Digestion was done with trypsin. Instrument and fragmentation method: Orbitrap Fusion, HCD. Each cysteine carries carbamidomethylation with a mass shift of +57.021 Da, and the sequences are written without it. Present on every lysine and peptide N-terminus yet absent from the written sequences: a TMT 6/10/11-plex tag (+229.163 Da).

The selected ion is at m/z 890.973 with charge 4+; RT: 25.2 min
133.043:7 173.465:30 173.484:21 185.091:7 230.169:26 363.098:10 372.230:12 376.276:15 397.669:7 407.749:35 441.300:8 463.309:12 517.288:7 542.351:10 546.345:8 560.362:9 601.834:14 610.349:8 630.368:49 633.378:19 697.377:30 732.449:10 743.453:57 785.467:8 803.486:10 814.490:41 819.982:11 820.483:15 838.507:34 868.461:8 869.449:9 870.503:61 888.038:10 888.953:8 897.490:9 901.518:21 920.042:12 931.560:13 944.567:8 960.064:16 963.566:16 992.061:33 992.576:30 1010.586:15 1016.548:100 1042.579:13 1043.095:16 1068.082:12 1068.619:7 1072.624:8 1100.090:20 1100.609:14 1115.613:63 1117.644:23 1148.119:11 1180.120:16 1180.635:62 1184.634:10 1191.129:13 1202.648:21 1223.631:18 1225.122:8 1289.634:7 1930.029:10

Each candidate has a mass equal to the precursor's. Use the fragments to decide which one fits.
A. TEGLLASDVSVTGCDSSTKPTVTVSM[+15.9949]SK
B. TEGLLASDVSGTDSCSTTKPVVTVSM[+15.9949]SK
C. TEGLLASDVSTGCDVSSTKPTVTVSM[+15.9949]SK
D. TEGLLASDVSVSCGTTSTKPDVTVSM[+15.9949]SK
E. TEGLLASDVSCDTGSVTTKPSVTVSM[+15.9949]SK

Choice E, TEGLLASDVSCDTGSVTTKPSVTVSM[+15.9949]SK. Matched ions (b and y): 16 for A, 16 for B, 17 for C, 15 for D and 24 for E.

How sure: confident, 99%
Explained peaks:
y1: 376.28
y2: 463.31
y3: 610.35
y4: 697.38
y6: 897.49
y9: 1180.64
y11^2+: 819.98
y12^2+: 870.50
y13^2+: 920.04
y14^2+: 963.57
y15^2+: 992.06
y16^2+: 1042.58
y17^2+: 1100.09
y18^2+: 1180.12
y19^2+: 1223.63
b3: 517.29
b4: 630.37
b5: 743.45
b6: 814.49
b7: 901.52
b8: 1016.55
b9: 1115.61
b10: 1202.65
b19^2+: 1191.13
y3-64: 546.35
y4-64: 633.38
y5-64: 732.45
y12-64^2+: 838.51
y13-64^2+: 888.04
y14-64^2+: 931.56
y15-64^2+: 960.06
y16-64^2+: 1010.59
y18-64^2+: 1148.12
b10-18: 1184.63
internal PS: 185.09
internal SCD: 363.10
internal KPS: 542.35
internal TTK: 560.36
Imm-C(cam): 133.04
cleaved tag: 230.17
y11^2+ M+1: 820.48